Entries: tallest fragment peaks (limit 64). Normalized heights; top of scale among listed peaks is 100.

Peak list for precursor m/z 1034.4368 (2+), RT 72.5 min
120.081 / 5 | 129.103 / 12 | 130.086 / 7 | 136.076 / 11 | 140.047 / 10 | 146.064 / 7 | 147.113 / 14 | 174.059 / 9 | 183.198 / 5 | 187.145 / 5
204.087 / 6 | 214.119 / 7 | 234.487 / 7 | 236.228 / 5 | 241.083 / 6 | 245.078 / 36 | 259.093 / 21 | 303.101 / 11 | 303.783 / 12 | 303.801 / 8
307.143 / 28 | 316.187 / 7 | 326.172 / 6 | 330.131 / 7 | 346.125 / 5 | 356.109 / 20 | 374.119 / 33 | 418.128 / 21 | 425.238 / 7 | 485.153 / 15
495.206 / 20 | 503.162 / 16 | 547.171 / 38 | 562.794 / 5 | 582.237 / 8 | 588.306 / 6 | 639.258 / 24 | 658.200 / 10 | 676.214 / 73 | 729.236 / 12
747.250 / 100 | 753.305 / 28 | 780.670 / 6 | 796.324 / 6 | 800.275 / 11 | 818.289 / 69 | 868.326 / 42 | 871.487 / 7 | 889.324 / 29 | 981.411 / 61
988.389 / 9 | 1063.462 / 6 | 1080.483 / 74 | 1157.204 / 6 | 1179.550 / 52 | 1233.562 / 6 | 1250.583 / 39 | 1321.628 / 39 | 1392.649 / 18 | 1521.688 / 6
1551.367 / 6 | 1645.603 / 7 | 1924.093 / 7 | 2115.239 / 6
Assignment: M[Oxidation]EDEEPAAVVLDNGSGMC[Carbamidomethyl]K
Confidence in the match: likely
Other contenders: M[Oxidation]EDEEAPAVVLDNGSGMC[Carbamidomethyl]K, long shot
The order of two neighbouring residues is in doubt.
Assignments (top candidate):
  147.11 y1
  307.14 y2
  495.21 y4
  582.24 y5
  639.26 y6
  753.31 y7
  868.33 y8
  981.41 y9
  1080.48 y10
  1179.55 y11
  1250.58 y12
  1321.63 y13
  747.25 b6
  818.29 b7
  889.32 b8
  988.39 b9
  129.10 y1-H2O
  130.09 y1-NH3
  1063.46 y10-NH3
  1233.56 y12-NH3
  729.24 b6-H2O
  800.28 b7-H2O
  241.08 int(EE-H2O)
  245.08 int(ED)
  259.09 int(EE)
  356.11 int(EDE-H2O)
  374.12 int(EDE)
  503.16 int(EDEE)

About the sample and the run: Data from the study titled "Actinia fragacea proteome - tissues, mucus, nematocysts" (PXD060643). Derived from Actinia fragacea. The sample: extract: SDT buffer protein extract, trypsin digest. Enzymatic digestion was performed using trypsin. Instrument: Q Exactive HF (fragmentation by HCD).